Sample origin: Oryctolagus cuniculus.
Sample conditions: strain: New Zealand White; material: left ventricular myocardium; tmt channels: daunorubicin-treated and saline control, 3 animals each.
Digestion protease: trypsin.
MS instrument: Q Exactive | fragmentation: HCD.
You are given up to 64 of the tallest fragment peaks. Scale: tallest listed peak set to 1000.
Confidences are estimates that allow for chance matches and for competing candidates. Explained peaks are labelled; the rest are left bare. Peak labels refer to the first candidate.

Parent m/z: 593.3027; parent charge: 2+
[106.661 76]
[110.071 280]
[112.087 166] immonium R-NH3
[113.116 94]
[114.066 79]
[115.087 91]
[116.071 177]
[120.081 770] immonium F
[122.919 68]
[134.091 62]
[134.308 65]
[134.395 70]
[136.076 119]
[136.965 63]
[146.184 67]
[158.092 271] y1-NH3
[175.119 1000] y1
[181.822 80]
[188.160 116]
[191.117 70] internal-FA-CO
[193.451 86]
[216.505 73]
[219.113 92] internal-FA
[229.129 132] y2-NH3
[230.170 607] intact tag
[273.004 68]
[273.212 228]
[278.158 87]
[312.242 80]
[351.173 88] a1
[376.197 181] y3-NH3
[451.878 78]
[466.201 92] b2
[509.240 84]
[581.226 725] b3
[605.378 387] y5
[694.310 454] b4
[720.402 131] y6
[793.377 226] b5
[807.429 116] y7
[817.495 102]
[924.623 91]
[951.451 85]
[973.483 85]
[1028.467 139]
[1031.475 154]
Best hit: (tmt)-C(mmts)SDIVFAR
Assignment confidence: confident, 99%
Calculated mass: 1184.5885 Da | Mass error: +2.0 ppm | Backbone bonds with an ion: 6 of 7 | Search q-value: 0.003 | Precursor neutral mass: 1184.591 Da